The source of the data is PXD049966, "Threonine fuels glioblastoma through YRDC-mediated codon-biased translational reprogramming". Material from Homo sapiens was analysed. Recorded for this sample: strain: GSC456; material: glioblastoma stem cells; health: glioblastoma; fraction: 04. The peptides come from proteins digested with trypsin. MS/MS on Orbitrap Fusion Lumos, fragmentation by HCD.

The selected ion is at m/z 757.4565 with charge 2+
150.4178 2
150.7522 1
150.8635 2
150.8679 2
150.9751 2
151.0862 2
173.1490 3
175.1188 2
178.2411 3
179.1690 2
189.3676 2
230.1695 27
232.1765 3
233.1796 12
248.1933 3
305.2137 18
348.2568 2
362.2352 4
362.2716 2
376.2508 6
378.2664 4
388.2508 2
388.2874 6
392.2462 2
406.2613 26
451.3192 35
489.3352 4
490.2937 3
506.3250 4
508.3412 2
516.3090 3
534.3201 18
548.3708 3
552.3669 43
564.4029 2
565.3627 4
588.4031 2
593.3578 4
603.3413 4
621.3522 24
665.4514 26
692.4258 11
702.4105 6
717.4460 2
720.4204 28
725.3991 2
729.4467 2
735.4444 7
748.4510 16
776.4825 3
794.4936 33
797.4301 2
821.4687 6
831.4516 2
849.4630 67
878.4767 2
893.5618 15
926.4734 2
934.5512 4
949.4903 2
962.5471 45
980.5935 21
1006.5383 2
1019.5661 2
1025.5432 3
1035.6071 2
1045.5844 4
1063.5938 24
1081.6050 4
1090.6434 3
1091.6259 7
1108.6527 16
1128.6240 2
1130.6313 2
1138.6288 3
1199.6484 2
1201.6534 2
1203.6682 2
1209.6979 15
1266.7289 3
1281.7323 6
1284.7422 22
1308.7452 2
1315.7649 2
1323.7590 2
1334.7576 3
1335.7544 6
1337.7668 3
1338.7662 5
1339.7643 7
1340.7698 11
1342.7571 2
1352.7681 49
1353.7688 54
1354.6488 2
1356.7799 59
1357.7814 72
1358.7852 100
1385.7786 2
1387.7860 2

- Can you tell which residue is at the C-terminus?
  Lysine (K)

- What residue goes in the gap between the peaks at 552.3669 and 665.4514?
  The difference is 113.0845, which corresponds to leucine or isoleucine (L/I), residue mass 113.0841.

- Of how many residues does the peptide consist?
  A total of 8 residues.

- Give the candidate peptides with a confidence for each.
  (tmtpro)-TQSVEITK(tmtpro)
Conf.: 99%

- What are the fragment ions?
  305.21 = tag ion | 378.27 = a1 | 406.26 = b1 | 451.32 = y1 | 506.33 = a2 | 516.31 = b2-H2O | 534.32 = b2 | 552.37 = y2 | 593.36 = a3 | 603.34 = b3-H2O | 621.35 = b3 | 665.45 = y3 | 692.43 = a4 | 702.41 = b4-H2O | 720.42 = b4 | 748.45 = prec-H2O²⁺ | 776.48 = y4-H2O | 794.49 = y4 | 821.47 = a5 | 831.45 = b5-H2O | 849.46 = b5 | 893.56 = y5 | 934.55 = a6 | 962.55 = b6 | 980.59 = y6 | 1045.58 = b7-H2O | 1063.59 = b7 | 1090.64 = y7-H2O | 1091.63 = y7-NH3 | 1108.65 = y7

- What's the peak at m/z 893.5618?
  m/z 893.5618, ion y5, the last 5 residues (VEITK), charge 1+.

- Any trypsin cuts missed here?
  None present.

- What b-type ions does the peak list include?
  b1, b2, b3, b4, b5, b6 and b7.

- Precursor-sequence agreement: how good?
  m/z calculated: 757.4577. Resulting error: -1.6 ppm.